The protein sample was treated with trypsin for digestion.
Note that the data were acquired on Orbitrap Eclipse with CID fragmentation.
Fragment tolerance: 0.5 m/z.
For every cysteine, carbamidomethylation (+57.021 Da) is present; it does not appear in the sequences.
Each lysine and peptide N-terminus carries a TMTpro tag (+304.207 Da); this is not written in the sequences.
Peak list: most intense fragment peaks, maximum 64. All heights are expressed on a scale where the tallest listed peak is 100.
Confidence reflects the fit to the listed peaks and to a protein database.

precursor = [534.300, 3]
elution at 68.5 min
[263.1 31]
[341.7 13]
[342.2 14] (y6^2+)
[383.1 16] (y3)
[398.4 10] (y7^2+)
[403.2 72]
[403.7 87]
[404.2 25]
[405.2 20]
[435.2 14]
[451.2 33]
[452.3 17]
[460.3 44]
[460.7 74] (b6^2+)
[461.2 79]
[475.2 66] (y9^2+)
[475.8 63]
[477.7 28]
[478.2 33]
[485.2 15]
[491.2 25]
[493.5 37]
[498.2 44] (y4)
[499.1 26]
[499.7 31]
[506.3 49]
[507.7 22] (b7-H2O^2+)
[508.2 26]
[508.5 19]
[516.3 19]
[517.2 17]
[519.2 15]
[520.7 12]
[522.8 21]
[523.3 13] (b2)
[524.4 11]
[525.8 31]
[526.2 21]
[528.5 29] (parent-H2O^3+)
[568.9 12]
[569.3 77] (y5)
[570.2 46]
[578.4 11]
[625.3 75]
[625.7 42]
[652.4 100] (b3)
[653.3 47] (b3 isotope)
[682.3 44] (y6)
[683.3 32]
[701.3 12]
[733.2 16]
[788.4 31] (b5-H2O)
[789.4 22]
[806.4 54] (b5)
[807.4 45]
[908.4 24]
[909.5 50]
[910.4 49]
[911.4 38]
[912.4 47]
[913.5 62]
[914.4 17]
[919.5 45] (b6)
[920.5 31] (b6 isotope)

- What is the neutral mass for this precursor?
  The calculation (m/z − 1.00728) × 3 returns 1599.878 Da.

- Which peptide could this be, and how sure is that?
  AFEPGLLADAHR, 0.99

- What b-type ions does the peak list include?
  b2, b3, b5 and b6.

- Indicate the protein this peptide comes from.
  Mg-protoporphyrin IX chelatase (KY5_1769, A0A291Q5L9), residues 120 to 131.

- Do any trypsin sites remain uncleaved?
  No.

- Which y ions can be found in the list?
  y3, y4, y5, y6, y7 and y9.